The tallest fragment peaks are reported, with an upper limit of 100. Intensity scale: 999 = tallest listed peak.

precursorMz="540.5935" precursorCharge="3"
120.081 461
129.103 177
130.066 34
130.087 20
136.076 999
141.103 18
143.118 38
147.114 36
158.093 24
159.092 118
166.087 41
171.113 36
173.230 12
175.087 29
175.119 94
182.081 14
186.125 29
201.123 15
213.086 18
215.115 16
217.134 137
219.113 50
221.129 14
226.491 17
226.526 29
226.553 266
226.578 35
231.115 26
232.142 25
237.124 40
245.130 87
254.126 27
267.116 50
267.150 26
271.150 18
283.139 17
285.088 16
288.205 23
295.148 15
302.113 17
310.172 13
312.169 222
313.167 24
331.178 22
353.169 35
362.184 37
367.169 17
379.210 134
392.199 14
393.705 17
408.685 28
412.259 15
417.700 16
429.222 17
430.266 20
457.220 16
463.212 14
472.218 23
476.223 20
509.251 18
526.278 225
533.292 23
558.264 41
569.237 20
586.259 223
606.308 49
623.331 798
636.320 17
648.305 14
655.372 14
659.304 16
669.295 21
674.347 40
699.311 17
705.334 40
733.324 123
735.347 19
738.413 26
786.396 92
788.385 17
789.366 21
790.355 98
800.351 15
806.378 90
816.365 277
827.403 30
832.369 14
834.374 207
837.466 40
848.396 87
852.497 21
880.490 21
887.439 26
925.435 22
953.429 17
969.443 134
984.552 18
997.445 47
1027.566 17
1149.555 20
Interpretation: NREGEFTYPFFGR - 0.99
Modified residues: none | Formula: C75H102N20O21 | Calculated mass: 1618.7528 Da | Precursor error: +3.6 ppm | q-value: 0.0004 | Protein: CotH protein (Ferpe_1819, H9UEC7) | Residues: 217-229 | Taxon: Fervidobacterium pennivorans | Observed mass: 1618.759 Da | Residues the ladder does not order: N1-R2, E3-G4
Fragment ions: immonium F (120.081); immonium Y (136.076); y1-NH3+ (158.093); y1+ (175.119); y2-NH3+ (215.115); internal PF-CO (217.134); y2+ (232.142); internal PF (245.130); b2-NH3+ (254.126); b2+ (271.150); y5++ (312.169); y3-NH3+ (362.184); b6++ (367.169); y3+ (379.210); internal PFF (392.199); y6++ (393.705); b7-H2O++ (408.685); a4+ (429.222); b4+ (457.220); internal REGE (472.218); y4-NH3+ (509.251); y4+ (526.278); a5+ (558.264); b5-NH3+ (569.237); b5+ (586.259); y5-NH3+ (606.308); y5+ (623.331); a6+ (705.334); b6+ (733.324); y6+ (786.396); a7+ (806.378); b7-H2O+ (816.365); b7+ (834.374); y7+ (887.439); a8+ (969.443); b8+ (997.445)

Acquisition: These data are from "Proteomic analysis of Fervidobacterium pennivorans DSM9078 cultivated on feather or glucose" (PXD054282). Origin (species): Fervidobacterium pennivorans DSM 9078. Recorded for this sample: strain: DSM 9078; genome: CP003260. Protein digestion was performed with trypsin. Spectrometer: Orbitrap Exploris 480.